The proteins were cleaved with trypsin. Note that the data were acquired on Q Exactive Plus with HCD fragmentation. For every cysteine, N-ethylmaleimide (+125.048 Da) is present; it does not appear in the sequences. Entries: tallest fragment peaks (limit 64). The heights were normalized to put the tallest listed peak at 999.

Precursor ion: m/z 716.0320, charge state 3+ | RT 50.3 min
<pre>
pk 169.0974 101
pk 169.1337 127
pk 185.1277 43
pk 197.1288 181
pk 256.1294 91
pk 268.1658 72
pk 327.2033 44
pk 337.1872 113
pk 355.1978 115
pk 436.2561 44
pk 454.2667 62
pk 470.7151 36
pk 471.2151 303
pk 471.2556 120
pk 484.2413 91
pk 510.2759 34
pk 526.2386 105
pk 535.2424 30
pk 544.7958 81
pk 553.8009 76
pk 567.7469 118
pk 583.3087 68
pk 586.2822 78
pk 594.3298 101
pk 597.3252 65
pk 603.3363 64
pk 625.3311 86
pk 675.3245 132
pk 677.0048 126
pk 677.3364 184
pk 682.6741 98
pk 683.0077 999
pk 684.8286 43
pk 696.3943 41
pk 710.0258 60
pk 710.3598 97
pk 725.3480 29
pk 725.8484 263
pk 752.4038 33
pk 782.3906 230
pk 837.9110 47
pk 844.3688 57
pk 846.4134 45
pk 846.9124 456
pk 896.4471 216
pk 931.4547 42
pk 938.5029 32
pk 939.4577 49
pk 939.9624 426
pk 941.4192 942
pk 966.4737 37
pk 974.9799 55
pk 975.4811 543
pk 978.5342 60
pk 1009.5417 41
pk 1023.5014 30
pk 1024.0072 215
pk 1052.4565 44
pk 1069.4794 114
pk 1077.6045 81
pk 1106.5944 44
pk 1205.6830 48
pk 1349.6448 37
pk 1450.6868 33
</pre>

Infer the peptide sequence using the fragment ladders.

A neutral mass of 2145.074 Da follows from the precursor at m/z 716.0320 with charge 3+.

Starting from water plus a proton (19.018), the y series reads from the C-terminus:
y1 185.1277: +166.1099 = R(+10.01)
y? 471.2556: +286.1279 = a stretch of undetermined residues
y? 586.2822: +115.0266 = D
y? 844.3688: +258.0866 = a mass that would fit E + E
y? 941.4192: +97.0504 = P
y? 1069.4794: +128.0602 = Q
y? 1349.6448: +280.1654 = a stretch of undetermined residues
y? 1450.6868: +101.0420 = T
Subtract the last y ion from the whole peptide (MH+): 695.39 = a stretch of undetermined residues

b ladder, starting at 1.007 for a proton, read from the N-terminus:
b2 197.1288: +196.1215 = a gap that may be P + V (this step gives no order)
b3 268.1658: +71.0370 = A
b4 355.1978: +87.0320 = S
b5 454.2667: +99.0689 = V
b6 583.3087: +129.0420 = E
b7 696.3943: +113.0856 = L/I
b? 1077.6045: +381.2102 = a stretch of undetermined residues

The steps fix [196.1215 Da]ASVELT[280.1654 Da]QP[258.0866 Da]D[286.1279 Da]R[Label:13C(6)15N(4)], where a mass stands for residues that they leave open. L stands for leucine or isoleucine, which have the same mass.

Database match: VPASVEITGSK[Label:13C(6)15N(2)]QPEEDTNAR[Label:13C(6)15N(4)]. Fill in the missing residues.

VP weighs 196.121, for the gap of 196.1215.
GSK[Label:13C(6)15N(2)] weighs 280.163, for the gap of 280.1654.
EE weighs 258.085, for the gap of 258.0866.
TNA weighs 286.128, for the gap of 286.1279.
Whole peptide: calculated 2145.067 Da, measured 2145.074.

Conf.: 0.99
Ion assignments: {"185.1277": "y1", "471.2556": "y4", "586.2822": "y5", "844.3688": "y7", "941.4192": "y8", "471.2151": "y8^2", "1069.4794": "y9", "535.2424": "y9^2", "1349.6448": "y12", "675.3245": "y12^2", "1450.6868": "y13", "725.8484": "y13^2", "782.3906": "y14^2", "846.9124": "y15^2", "896.4471": "y16^2", "939.9624": "y17^2", "975.4811": "y18^2", "1024.0072": "y19^2", "683.0077": "y19^3", "197.1288": "b2", "268.1658": "b3", "355.1978": "b4", "454.2667": "b5", "583.3087": "b6", "696.3943": "b7", "1077.6045": "b11", "603.3363": "b12^2", "1052.4565": "y9-NH3", "526.2386": "y9-H2O^2", "837.9110": "y15-H2O^2", "931.4547": "y17-NH3^2", "966.4737": "y18-H2O^2", "337.1872": "b4-H2O", "436.2561": "b5-H2O", "594.3298": "b12-H2O^2", "169.1337": "a2", "327.2033": "a4", "710.0258": "prec-H2O^3", "710.3598": "prec-NH3^3", "169.0974": "internal-PA", "256.1294": "internal-PAS", "484.2413": "internal-PASVE", "597.3252": "internal-PASVEI"}